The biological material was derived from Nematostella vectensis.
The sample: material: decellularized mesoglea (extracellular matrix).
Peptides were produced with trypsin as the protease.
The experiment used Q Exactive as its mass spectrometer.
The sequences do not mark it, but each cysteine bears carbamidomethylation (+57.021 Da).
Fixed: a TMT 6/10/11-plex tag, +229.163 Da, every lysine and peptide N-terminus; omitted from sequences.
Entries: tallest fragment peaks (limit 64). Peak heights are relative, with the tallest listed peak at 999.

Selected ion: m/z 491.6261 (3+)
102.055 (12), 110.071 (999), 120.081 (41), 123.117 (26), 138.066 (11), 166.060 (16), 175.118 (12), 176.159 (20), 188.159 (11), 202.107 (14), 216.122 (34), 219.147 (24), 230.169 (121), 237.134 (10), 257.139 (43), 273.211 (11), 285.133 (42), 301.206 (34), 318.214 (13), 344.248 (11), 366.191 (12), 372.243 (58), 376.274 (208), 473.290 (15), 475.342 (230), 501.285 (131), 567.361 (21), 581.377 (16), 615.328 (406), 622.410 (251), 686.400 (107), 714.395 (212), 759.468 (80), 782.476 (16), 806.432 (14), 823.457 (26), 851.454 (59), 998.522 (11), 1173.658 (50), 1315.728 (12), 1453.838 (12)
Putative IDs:
#1 AAENVHFVK: 99%
Chemical formula: C62[13C]8H111N15[15N]2O17; Precursor error: +0.8 ppm; Bond coverage: 8 of 8; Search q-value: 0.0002; Protein match: heme oxygenase (biliverdin-producing) (NEMVEDRAFT_v1g25425, A7SFB7); Taxon: Nematostella vectensis; Measured neutral mass: 1471.856 Da
Labelled peaks:
102.055 12 imm. E
110.071 999 imm. H
120.081 41 imm. F
123.117 26 ?
138.066 11 ?
166.060 16 ?
175.118 12 ?
176.159 20 ?
188.159 11 ?
202.107 14 ?
216.122 34 ?
219.147 24 ?
230.169 121 whole tag
237.134 10 internal-VH
257.139 43 internal-HF-CO
273.211 11 a1
285.133 42 internal-HF
301.206 34 b1
318.214 13 ?
344.248 11 a2
366.191 12 ?
372.243 58 b2
376.274 208 y1
473.290 15 a3
475.342 230 y2
501.285 131 b3
567.361 21 ?
581.377 16 ?
615.328 406 b4
622.410 251 y3
686.400 107 a5
714.395 212 b5
759.468 80 y4
782.476 16 ?
806.432 14 ?
823.457 26 a6
851.454 59 b6
998.522 11 b7
1173.658 50 ?
1315.728 12 ?
1453.838 12 ?